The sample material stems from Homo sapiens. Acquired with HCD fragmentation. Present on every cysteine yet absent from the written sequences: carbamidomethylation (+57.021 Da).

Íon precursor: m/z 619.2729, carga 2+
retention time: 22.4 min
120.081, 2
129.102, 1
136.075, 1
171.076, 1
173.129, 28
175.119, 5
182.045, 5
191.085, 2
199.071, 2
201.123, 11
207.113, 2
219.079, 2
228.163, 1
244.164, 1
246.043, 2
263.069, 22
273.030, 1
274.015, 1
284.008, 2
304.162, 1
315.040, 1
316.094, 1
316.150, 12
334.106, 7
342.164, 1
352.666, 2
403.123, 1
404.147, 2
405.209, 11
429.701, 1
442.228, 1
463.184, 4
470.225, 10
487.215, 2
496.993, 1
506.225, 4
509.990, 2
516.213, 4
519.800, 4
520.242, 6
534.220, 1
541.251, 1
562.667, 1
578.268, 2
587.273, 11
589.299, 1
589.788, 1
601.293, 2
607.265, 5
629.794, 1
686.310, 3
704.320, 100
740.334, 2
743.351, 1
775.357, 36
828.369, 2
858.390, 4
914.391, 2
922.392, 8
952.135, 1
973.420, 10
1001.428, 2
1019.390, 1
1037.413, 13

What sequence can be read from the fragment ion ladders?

At charge 2+, a precursor m/z of 619.2729 gives a neutral mass of 1236.531 Da.

Reading from the C-terminal end, the y series starts at water plus a proton (19.018):
y1 175.119: +156.101 = R
y2 304.162: +129.043 = E
y3 405.209: +101.047 = T
y5 607.265: +202.056 = a gap that may be D + S (this step gives no order)
y6 704.320: +97.055 = P
y7 775.357: +71.037 = A
y8 922.392: +147.035 = M(+15.99)
y9 1037.413: +115.021 = D
What is left from the last y ion to MH+: 200.13 = a gap that may be L/I + S, or T + V (this step gives no order)

b ions read from the N-terminal end; the starting point is a proton (1.007):
b2 201.123: +200.116 = a gap that may be L/I + S, or T + V (this step gives no order)
b3 316.150: +115.027 = D
b4 463.184: +147.034 = M(+15.99)
b5 534.220: +71.036 = A

Together the steps give [200.116 Da]DM[Oxidation]AP[202.056 Da]TER, with each open stretch written as its mass.

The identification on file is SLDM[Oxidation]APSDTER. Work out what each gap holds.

The gap of 200.116 is SL, calculated 200.116.
The gap of 202.056 is SD, calculated 202.059.
Calculated mass 1236.529 Da; observed 1236.531 Da.

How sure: 0.99
What each peak is:
175.119,y1+
304.162,y2+
405.209,y3+
607.265,y5+
704.320,y6+
352.666,y6++
775.357,y7+
922.392,y8+
1037.413,y9+
201.123,b2+
316.150,b3+
463.184,b4+
534.220,b5+
686.310,y6-H2O+
858.390,y8-CH4SO+
973.420,y9-CH4SO+
470.225,b5-CH4SO+
516.213,b5-H2O+
173.129,a2+
506.225,a5+
587.273,p-CH4SO++
191.085,int. M[Oxidation]A-CO
219.079,int. M[Oxidation]A
263.069,int. DM[Oxidation]
334.106,int. DM[Oxidation]A